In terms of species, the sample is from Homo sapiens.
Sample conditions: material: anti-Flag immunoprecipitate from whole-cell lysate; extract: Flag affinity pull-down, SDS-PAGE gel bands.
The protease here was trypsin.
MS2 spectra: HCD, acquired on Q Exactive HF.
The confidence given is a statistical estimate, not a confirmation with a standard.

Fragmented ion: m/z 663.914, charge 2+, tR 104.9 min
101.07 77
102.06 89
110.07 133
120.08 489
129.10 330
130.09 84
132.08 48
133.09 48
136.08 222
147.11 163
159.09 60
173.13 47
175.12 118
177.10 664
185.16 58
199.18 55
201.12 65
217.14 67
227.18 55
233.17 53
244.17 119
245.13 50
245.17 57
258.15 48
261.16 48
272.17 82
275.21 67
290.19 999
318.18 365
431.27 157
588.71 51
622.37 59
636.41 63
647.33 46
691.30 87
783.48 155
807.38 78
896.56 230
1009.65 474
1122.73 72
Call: [Carbamidomethyl]-FLLLFTFLKK (0.80); alternatively anything else (0.20)
Assignments: 290.19 [a2]; 177.10 [a1]; 120.08 [imm(F)]; 1009.65 [y8]; 318.18 [b2]; 129.10 [y1-H2O]; 896.56 [y7]; 147.11 [y1]; 431.27 [b3]; 783.48 [y6]; 130.09 [y1-NH3]; 1122.73 [y9]; 275.21 [y2]; 636.41 [y5]; 227.18 [internal-LL]; 199.18 [internal-LL-CO]; 233.17 [internal-LF-CO]; 261.16 [internal-LF]